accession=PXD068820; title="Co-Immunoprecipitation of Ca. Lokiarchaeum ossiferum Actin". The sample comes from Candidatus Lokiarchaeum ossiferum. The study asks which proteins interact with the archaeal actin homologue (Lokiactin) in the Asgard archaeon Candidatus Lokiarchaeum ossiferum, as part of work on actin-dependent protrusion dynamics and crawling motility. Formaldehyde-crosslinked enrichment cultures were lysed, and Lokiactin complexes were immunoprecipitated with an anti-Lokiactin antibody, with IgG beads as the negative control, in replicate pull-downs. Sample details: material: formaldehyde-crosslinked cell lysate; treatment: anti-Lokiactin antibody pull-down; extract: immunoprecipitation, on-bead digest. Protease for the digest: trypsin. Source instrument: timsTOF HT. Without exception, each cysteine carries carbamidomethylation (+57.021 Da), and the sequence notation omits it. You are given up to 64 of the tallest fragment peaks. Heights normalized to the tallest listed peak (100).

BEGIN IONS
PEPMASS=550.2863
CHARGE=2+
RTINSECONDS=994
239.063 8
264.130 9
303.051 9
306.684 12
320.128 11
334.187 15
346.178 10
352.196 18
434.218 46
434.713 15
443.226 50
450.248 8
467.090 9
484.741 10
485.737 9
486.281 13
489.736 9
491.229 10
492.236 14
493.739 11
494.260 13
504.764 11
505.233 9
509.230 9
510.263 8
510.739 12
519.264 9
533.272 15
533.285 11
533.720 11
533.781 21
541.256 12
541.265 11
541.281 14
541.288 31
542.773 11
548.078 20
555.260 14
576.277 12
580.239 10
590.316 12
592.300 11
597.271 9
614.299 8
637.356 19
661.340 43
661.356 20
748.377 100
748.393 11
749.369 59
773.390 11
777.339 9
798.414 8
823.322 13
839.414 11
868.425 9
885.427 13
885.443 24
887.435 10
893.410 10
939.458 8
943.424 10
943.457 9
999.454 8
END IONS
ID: ITHSAVMQGR (0.99)
Modifications: none
Formula: C45H78N16O14S
Calculated mass: 1098.5604 Da
Precursor error: -2.1 ppm
Intensity explained: 38%
Bonds covered: 7 of 9
Protein's organism: Candidatus Lokiarchaeum
Identified fragments:
m/z 491.229: y4
m/z 590.316: y5
m/z 661.340: y6
m/z 748.377: y7
m/z 885.443: y8
m/z 443.226: y8²⁺
m/z 493.739: y9²⁺
m/z 352.196: b3
m/z 510.263: b5
m/z 868.425: b8
m/z 434.713: b8²⁺
m/z 434.218: y8-H2O²⁺
m/z 484.741: y9-H2O²⁺
m/z 334.187: b3-H2O
m/z 541.281: precursor-H2O²⁺